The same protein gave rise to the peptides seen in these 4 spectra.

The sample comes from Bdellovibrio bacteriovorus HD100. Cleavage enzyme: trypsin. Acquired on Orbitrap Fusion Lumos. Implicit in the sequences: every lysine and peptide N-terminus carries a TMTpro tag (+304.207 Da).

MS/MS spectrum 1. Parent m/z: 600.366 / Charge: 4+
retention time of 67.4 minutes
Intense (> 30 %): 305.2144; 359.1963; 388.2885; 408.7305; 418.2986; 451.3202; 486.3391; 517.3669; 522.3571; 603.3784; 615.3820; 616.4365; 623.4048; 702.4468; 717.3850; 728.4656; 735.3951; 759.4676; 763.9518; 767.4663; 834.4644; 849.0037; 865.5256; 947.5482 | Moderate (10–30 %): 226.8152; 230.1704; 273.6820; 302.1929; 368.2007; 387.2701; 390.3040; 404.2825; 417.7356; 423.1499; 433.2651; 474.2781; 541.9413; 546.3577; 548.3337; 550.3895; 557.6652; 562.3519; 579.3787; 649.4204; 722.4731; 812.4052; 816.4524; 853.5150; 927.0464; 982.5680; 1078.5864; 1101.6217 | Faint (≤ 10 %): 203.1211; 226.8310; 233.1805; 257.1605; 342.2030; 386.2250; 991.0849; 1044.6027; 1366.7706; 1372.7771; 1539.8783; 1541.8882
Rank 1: LQGVGINDKHIEVIVR - near certain
Fragment annotation:
387.2701: y3
486.3391: y4
615.3820: y5
728.4656: y6
865.5256: y7
433.2651: y7^2
649.4204: y8^2
763.9518: y10^2
849.0037: y12^2
927.0464: y14^2
991.0849: y15^2
418.2986: b1
546.3577: b2
603.3784: b3
702.4468: b4
759.4676: b5
1101.6217: b8
767.4663: b9^2
557.6652: b10^3
257.1605: y2-NH3
982.5680: y15-NH3^2
390.3040: a1
342.2030: IEV internal
548.3337: DK internal
305.2144: tag ion
Likely interfering peptide: NTGASVLMVTAK [z=3] - y1 451.3202, y2 522.3571, y3 623.4048, y4 722.4731, b5 735.3951, b6 834.4644, y5 853.5150, b7 947.5482, b8 1078.5864

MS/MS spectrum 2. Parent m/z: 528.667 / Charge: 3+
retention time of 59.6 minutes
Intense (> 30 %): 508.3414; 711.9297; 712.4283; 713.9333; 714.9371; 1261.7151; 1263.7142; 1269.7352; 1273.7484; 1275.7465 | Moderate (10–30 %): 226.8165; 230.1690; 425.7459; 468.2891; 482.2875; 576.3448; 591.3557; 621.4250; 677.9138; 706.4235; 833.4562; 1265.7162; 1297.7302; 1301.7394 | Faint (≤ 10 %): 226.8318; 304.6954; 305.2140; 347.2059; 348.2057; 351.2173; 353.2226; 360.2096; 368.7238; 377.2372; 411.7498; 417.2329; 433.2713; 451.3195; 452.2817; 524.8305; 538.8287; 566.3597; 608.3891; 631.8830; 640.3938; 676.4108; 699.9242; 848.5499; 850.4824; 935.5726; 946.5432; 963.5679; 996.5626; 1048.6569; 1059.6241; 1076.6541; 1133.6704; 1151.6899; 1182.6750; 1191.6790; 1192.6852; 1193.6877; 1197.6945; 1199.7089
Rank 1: FRQNLLGK - near certain
Fragment annotation:
451.3195: y1
508.3414: y2
621.4250: y3
848.5499: y5
452.2817: b1
608.3891: b2
304.6954: b2^2
368.7238: b3^2
850.4824: b4
425.7459: b4^2
963.5679: b5
482.2875: b5^2
1076.6541: b6
538.8287: b6^2
1133.6704: b7
591.3557: b2-NH3
360.2096: b3-NH3^2
833.4562: b4-NH3
417.2329: b4-NH3^2
946.5432: b5-NH3
1059.6241: b6-NH3
935.5726: a5
1048.6569: a6
305.2140: tag ion

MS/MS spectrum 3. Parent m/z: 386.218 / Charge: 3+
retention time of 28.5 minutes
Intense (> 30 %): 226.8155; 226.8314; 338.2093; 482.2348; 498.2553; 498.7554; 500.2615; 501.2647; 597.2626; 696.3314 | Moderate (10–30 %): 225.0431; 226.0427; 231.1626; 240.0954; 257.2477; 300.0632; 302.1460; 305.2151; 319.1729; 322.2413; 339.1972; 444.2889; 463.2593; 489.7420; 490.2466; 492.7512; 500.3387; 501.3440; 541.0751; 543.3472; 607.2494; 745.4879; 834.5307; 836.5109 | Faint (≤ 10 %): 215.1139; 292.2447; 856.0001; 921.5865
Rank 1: RVDYSGR - near certain
Fragment annotation:
319.1729: y3
482.2348: y4
597.2626: y5
696.3314: y6
231.1626: b1^2
338.2093: b3^2
463.2593: b5^2
215.1139: y2-NH3
302.1460: y3-NH3
305.2151: tag ion

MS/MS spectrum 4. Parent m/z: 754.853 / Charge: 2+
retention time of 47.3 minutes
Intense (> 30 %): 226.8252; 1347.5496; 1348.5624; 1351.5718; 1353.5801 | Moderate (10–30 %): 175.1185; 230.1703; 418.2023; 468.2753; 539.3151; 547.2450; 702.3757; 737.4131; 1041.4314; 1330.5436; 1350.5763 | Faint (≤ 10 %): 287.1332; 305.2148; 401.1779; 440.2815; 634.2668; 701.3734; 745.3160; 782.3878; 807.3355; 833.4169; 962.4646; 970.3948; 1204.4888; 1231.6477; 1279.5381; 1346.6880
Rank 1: YAYMEENER - near certain
Fragment annotation:
175.1185: y1
418.2023: y3
547.2450: y4
807.3355: y6
970.3948: y7
1041.4314: y8
468.2753: b1
539.3151: b2
702.3757: b3
833.4169: b4
962.4646: b5
287.1332: y2-NH3
401.1779: y3-NH3
440.2815: a1
305.2148: tag ion

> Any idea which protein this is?
DNA-directed RNA polymerase subunit beta' (rpoC, Q6MJ10).

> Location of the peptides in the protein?
FRQNLLGK (338-345), RVDYSGR (346-352), LQGVGINDKHIEVIVR (1223-1238), YAYMEENER (1263-1271).

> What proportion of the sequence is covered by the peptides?
In residues: 40 of 1375, or 3%.